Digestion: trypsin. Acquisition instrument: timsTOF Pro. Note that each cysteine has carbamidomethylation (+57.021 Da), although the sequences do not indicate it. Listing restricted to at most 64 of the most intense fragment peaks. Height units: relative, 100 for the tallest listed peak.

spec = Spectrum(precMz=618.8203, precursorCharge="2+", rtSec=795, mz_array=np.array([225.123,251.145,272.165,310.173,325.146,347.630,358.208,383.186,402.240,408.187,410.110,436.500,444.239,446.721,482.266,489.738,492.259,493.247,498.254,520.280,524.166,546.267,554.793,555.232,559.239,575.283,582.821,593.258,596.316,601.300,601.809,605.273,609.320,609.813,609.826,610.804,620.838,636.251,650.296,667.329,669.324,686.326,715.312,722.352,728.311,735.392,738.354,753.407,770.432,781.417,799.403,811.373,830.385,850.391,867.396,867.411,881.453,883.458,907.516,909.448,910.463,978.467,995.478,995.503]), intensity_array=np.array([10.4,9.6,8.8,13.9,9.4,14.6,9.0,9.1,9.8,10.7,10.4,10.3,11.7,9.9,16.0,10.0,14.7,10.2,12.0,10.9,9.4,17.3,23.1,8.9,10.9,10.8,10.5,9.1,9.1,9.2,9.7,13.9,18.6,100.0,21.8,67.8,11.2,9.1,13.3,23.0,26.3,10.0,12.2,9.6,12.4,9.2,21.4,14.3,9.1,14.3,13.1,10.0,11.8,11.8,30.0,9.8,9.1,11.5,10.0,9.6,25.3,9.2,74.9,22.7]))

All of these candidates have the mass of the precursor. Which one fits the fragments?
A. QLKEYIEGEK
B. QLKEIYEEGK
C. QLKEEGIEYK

C
Ion matches (b and y): 5 for A, 5 for B and 7 for C.

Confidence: firm, 99%
Fragment ions:
  910.463 b8-NH3
  554.793 y9++
  667.329 b6-H2O
  995.503 y8
  609.826 precursor-H2O++
  738.354 y6
  609.320 y5
  482.266 b4-NH3
  781.417 b7-NH3
  310.173 y2
  498.254 y8++
  850.391 y7-NH3
  225.123 b2-NH3
  489.738 y8-NH3++
  867.411 y7
  909.448 b8-H2O
  978.467 y8-NH3